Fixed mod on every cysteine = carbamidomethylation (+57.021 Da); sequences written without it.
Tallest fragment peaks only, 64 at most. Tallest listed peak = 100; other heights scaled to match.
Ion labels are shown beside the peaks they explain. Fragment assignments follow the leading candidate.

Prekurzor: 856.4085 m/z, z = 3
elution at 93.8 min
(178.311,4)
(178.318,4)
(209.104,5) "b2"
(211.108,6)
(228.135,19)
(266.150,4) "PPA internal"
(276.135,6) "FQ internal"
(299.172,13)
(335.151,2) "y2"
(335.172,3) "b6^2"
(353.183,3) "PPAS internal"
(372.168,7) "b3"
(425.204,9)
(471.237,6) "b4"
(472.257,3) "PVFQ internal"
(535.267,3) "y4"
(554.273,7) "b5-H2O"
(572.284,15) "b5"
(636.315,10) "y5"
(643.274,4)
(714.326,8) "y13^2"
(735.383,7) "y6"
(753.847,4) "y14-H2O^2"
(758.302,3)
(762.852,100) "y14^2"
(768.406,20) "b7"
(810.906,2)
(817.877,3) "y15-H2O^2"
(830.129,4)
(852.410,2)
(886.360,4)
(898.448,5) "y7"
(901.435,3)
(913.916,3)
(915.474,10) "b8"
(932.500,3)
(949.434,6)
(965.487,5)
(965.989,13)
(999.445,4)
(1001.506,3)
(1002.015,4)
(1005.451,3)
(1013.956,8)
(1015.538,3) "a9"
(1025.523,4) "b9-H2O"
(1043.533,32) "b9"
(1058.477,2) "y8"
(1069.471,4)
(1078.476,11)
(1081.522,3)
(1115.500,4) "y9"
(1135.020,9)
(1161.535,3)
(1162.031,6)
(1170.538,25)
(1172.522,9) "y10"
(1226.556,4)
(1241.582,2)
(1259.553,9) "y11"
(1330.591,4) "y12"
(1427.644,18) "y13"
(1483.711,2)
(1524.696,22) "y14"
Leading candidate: AHYVTPVFQPPASGGCYVTSLCR
Conf.: 0.99
Elemental formula: C114H171N31O33S2
Mass error: -2.3 ppm
Matched intensity: 63%
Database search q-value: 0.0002
Source protein: Arylsulfatase F (ARSF, P54793)
Observed mass: 2566.204 Da
Residues the ladder does not order: A1-H2, S20-L21, C22-R23

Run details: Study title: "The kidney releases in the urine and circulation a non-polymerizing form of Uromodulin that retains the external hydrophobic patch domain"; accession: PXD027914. Source species: Homo sapiens. The sample: method: Orbitrap Fusion Lumos, trypsin digest, EThcD. Proteolytic enzyme: trypsin. Which fragmentation method? HCD.